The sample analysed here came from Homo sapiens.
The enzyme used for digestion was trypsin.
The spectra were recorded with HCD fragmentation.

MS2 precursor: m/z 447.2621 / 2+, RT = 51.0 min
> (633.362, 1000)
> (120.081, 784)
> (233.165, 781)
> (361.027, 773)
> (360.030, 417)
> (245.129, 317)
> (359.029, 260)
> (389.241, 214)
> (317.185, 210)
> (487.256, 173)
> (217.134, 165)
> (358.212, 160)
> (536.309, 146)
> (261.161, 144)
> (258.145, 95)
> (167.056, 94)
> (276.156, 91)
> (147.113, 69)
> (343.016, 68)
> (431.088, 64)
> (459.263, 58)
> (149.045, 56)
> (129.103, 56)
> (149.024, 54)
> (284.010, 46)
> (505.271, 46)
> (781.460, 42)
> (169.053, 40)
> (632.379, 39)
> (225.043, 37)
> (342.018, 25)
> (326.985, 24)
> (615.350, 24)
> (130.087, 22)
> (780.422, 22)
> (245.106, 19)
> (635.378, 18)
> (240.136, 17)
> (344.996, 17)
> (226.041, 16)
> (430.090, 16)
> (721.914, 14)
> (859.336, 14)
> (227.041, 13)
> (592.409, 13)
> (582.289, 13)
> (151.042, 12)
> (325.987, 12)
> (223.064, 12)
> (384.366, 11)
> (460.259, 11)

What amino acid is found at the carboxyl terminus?
The residue is lysine (K).

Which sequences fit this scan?
LFPFLQ[+0.9840]K
Match confidence: secure

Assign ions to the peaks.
{"immonium F": 120.081, "y(1)-H2O": 129.103, "y(1)-NH3": 130.087, "y(1)": 147.113, "internal FP-CO": 217.134, "a(2)": 233.165, "internal FP": 245.129, "y(2)-H2O": 258.145, "b(2)": 261.161, "y(2)": 276.156, "y(5)²⁺": 317.185, "b(3)": 358.212, "y(3)": 389.241, "internal PFLQ[+0.9840]": 487.256, "y(4)": 536.309, "y(5)": 633.362}

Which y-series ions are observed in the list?
y1, y2, y3, y4 and y5.

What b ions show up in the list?
b2 and b3.

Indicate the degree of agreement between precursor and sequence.
m/z calculated: 447.2602. Resulting error: +4.3 ppm.

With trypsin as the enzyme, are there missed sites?
Missed sites: 0.